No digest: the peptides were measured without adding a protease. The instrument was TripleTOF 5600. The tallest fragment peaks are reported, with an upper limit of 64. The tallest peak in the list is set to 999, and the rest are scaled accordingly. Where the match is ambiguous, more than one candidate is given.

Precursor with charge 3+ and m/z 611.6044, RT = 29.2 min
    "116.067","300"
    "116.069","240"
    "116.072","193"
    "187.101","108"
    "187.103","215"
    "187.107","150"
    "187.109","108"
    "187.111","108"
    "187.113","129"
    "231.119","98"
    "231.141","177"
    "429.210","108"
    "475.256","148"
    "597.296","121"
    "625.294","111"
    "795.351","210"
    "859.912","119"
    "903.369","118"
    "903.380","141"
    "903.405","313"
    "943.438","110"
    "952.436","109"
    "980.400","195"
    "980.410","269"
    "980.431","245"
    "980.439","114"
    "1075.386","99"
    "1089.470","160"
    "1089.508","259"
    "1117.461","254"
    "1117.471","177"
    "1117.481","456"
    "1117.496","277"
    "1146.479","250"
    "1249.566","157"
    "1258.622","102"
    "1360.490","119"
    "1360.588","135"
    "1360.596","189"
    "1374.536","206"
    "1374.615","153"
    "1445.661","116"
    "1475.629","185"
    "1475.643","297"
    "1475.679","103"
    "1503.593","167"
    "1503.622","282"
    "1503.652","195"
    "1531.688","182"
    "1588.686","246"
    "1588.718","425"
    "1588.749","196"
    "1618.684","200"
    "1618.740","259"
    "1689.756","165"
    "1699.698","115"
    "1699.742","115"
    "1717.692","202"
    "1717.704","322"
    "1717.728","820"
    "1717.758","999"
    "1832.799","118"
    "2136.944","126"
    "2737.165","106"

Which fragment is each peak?
1717.758  y14
1717.728  b14
980.410  b8
1588.686  b13
1618.684  y13
116.072  y1
1117.471  b9
1089.470  a9
187.107  a2
1360.588  b11
1832.799  parent
1699.698  b14-H2O
1699.742  y14-H2O

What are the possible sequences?
DVYDCRVEHWGLDEP
Chance of being right: 99%
Lower-ranked matches: none

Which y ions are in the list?
y1, y13 and y14.

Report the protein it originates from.
HLA class II histocompatibility antigen, DR alpha chain (HLA-DRA, P01903), residues 184 to 198.